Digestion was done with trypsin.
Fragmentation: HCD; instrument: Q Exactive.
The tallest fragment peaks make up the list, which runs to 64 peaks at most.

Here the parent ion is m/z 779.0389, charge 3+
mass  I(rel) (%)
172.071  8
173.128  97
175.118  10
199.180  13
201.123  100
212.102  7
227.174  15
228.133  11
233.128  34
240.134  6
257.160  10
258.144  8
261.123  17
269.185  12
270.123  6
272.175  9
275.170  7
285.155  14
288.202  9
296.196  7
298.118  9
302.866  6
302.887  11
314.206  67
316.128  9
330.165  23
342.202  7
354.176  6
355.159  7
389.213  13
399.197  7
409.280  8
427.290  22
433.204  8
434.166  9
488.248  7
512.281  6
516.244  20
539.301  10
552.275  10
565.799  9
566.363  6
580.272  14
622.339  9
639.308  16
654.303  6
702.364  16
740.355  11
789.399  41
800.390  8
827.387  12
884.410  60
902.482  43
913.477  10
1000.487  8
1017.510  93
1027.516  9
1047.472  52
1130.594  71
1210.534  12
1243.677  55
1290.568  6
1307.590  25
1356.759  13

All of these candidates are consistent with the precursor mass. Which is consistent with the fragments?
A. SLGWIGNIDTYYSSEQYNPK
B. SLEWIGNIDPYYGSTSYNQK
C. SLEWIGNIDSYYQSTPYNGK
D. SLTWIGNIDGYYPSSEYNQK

Answer: B, SLEWIGNIDPYYGSTSYNQK. The number of matched b and y ions is 3 for A, 16 for B, 7 for C and 5 for D.

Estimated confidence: 0.90
Peak assignments:
  173.128 a2
  201.123 b2
  257.160 y2-H2O
  258.144 y2-NH3
  275.170 y2
  285.155 int. IGN
  330.165 b3
  389.213 y3
  488.248 a4
  516.244 b4
  552.275 y4
  639.308 y5
  654.303 y11²⁺
  740.355 y6
  800.390 b7
  827.387 y7
  884.410 y8
  913.477 b8
  1047.472 y9
  1210.534 y10
  1290.568 y11-NH3
  1307.590 y11